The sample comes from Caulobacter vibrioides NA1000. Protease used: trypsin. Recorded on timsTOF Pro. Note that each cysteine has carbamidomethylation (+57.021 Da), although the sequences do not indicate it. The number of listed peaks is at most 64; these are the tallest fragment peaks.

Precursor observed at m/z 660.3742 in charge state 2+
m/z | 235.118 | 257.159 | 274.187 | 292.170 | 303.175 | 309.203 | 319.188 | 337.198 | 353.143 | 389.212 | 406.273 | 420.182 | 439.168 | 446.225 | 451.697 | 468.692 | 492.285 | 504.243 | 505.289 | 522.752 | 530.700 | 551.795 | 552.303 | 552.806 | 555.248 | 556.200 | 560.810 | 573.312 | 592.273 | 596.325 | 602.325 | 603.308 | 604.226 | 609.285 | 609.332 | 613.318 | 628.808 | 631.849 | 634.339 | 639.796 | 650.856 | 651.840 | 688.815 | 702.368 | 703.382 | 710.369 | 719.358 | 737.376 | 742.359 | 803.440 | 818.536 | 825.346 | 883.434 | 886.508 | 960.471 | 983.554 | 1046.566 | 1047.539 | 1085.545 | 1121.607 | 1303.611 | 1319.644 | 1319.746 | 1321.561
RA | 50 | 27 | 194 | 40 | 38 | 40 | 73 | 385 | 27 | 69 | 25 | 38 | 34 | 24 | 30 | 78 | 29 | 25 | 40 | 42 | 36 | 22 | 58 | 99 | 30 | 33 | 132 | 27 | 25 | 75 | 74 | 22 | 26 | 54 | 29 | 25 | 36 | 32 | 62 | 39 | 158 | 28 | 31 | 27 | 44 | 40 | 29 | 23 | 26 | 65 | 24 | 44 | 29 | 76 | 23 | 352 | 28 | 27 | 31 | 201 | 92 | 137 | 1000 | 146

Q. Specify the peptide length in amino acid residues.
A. The peptide has 12 residues.

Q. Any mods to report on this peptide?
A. No.

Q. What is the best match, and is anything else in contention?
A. KAHPALVVDDVR (confidence 99%)

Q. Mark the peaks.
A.
257.16 → y2-NH3+
274.19 → y2+
309.20 → a3+
319.19 → b3-H2O+
337.20 → b3+
389.21 → y3+
492.29 → y9++
504.24 → y4+
505.29 → b5+
551.80 → y10-H2O++
552.30 → y10-NH3++
560.81 → y10++
573.31 → b11++
596.33 → y11++
603.31 → y5+
702.37 → y6+
886.51 → y8+
983.55 → y9+
1046.57 → b10+
1319.75 → precursor+

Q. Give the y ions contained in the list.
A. y2, y3, y4, y5, y6, y8, y9, y10 and y11.